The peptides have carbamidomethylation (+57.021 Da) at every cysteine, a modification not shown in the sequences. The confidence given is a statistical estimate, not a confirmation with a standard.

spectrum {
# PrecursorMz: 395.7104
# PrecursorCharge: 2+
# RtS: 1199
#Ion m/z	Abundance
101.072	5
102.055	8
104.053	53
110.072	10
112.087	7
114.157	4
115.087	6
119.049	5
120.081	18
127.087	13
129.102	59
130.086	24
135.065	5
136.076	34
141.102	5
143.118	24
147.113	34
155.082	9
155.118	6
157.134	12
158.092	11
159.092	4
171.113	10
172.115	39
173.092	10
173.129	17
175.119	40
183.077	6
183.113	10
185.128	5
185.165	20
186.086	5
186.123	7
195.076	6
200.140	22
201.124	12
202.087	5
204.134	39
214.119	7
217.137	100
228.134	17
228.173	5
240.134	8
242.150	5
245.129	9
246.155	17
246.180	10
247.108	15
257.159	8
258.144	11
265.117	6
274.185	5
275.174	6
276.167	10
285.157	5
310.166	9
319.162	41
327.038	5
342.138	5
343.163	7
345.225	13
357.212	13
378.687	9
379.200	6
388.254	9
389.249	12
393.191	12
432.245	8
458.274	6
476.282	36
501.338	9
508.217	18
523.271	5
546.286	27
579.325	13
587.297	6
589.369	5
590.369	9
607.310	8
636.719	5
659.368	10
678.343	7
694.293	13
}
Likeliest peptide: MINIDGK
Posterior probability: 0.99
PTMs: none
Elemental formula: C33H59N9O11S
Theoretical neutral mass: 789.4055 Da
Precursor error: +1.0 ppm
Intensity explained: 36%
Neutral mass: 789.406 Da
Residues the ladder does not order: none
Annotation:
ion	m/z
immonium M	104.05
y1-H2O	129.10
y1-NH3	130.09
y1	147.11
y2-H2O	186.12
y2	204.13
a2	217.14
b2	245.13
y3	319.16
int. NID	343.16
y4	432.25
y5	546.29
y6	659.37

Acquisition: Taxonomy: Chlamydomonas reinhardtii. Sample details: strain: 21gr (CC-1690, mt+); genotype: wild type; material: cilia. Digestion was done with trypsin. Fragmentation by HCD; spectra measured on Q Exactive HF.